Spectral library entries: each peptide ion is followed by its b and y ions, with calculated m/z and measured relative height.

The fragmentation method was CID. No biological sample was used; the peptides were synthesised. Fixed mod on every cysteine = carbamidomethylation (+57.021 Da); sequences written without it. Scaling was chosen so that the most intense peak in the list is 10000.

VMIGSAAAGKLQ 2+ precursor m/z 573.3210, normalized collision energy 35
231.116;1801 [b2]
260.160;800 [y2]
329.698;200 [y7++]
344.200;900 [b3]
373.214;400 [y8++]
388.255;800 [y3]
401.222;400 [b4]
401.725;200 [y9++]
443.744;1400 [b10++]
445.277;4500 [y4]
458.267;2200 [y10++]
488.254;800 [b5]
500.286;5601 [b11++]
516.314;2800 [y5]
523.787;400 [y11++]
559.291;2000 [b6]
587.351;2900 [y6]
630.328;2600 [b7]
658.388;1400 [y7]
701.365;3701 [b8]
745.420;900 [y8]
758.387;1000 [b9]
802.442;3201 [y9]
886.482;4199 [b10]
915.526;3101 [y10]
999.566;10000 [b11]

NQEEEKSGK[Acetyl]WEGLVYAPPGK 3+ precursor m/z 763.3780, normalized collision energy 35
301.187;400 [y3]
372.151;100 [b3]
398.240;4399 [y4]
451.696;100 [b8++]
469.277;600 [y5]
501.194;200 [b4]
536.749;100 [b9++]
608.822;200 [y11++]
630.237;600 [b5]
632.340;1500 [y6]
693.874;200 [y12++]
694.310;400 [b11++]
722.821;400 [b12++]
731.409;1600 [y7]
779.363;600 [b13++]
828.897;1700 [b14++]
829.949;500 [y15++]
844.493;300 [y8]
845.364;200 [b7]
894.470;300 [y16++]
901.514;1100 [y9]
902.385;600 [b8]
910.429;1000 [b15++]
945.947;10000 [b16++]
958.991;200 [y17++]
994.473;300 [b17++]
1023.513;1100 [y18++]
1030.557;400 [y10]
1043.000;100 [b18++]
1071.510;400 [b19++]
1072.491;400 [b9]
1216.636;200 [y11]
1258.570;100 [b10]

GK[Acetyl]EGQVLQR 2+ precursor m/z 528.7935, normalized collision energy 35
175.119;900 [y1]
228.134;3999 [b2]
303.178;4099 [y2]
357.177;3601 [b3]
414.198;600 [b4]
415.230;300 [y7++]
416.262;6499 [y3]
500.283;600 [y8++]
515.330;3201 [y4]
542.257;800 [b5]
641.325;3701 [b6]
643.389;1000 [y5]
700.410;8198 [y6]
754.409;2800 [b7]
829.453;10000 [y7]
882.468;1899 [b8]

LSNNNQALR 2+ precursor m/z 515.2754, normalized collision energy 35
175.119;3401 [y1]
201.123;1200 [b2]
288.203;3401 [y2]
301.174;100 [y5++]
315.166;300 [b3]
358.196;800 [y6++]
359.240;4700 [y3]
415.217;10000 [y7++]
429.209;1801 [b4]
458.733;5298 [y8++]
487.299;3799 [y4]
543.252;800 [b5]
601.342;3401 [y5]
671.311;900 [b6]
715.385;3301 [y6]
742.348;800 [b7]
829.427;5498 [y7]
855.432;1400 [b8]
916.460;2000 [y8]

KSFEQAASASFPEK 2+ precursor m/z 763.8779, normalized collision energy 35
276.155;400 [y2]
363.203;200 [b3]
373.208;9199 [y3]
492.245;1200 [b4]
504.243;100 [b10++]
520.277;2600 [y4]
582.780;100 [y11++]
607.309;2800 [y5]
620.304;700 [b5]
626.304;300 [b12++]
656.314;300 [y12++]
678.346;2200 [y6]
690.825;300 [b13++]
691.341;1700 [b6]
699.830;700 [y13++]
836.415;5801 [y8]
849.410;1100 [b8]
907.452;5898 [y9]
920.447;2100 [b9]
1007.479;2100 [b10]
1035.510;4800 [y10]
1154.548;10000 [b11]
1164.553;2300 [y11]
1251.600;200 [b12]
1311.622;2700 [y12]
1380.643;2400 [b13]
1398.654;6201 [y13]